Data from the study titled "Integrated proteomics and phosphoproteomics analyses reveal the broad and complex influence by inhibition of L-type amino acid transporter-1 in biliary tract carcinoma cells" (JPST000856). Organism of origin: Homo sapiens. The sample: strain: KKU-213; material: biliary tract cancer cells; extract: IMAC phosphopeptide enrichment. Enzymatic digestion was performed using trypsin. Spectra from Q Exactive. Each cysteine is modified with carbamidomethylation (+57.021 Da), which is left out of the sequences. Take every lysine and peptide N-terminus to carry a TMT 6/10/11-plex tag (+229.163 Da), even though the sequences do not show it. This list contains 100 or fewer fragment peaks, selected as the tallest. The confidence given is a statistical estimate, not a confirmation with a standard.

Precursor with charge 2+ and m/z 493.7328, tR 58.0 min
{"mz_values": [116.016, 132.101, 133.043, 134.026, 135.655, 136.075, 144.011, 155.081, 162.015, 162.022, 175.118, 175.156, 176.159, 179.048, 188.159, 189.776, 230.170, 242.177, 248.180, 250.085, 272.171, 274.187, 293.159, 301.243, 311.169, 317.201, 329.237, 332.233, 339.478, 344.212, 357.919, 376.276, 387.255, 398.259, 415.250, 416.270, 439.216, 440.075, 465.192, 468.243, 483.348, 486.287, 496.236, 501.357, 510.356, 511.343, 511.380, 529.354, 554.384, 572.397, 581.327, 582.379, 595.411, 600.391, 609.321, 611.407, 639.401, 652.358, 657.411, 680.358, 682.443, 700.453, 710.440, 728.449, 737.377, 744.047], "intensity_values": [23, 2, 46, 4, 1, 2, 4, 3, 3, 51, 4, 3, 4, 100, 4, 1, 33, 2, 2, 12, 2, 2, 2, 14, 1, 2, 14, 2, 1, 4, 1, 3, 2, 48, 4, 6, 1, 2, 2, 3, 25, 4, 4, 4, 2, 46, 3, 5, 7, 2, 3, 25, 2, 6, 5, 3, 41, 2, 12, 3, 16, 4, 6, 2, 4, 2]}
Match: VS[+79.9663]LAGAC (prob. 99%)
PTMs: phosphorylation on S2
Molecular formula: C35[13C]4H69N9[15N]O15PS
Share of listed intensity explained: 62%
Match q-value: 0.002
From protein: Keratin, type II cytoskeletal 5 (KRT5, P13647)
Residues: 49-55
Protein's organism: Homo sapiens
Termini: one end was not made by the enzyme
Interpreted peaks:
133.043 → C(cam) immonium
179.048 → y1
230.170 → tag ion
250.085 → y2
301.243 → a1
329.237 → b1
398.259 → b2-H3PO4
468.243 → a2
496.236 → b2
511.343 → b3-H3PO4
581.327 → a3
582.379 → b4-H3PO4
609.321 → b3
639.401 → b5-H3PO4
652.358 → a4
680.358 → b4
710.440 → b6-H3PO4
737.377 → b5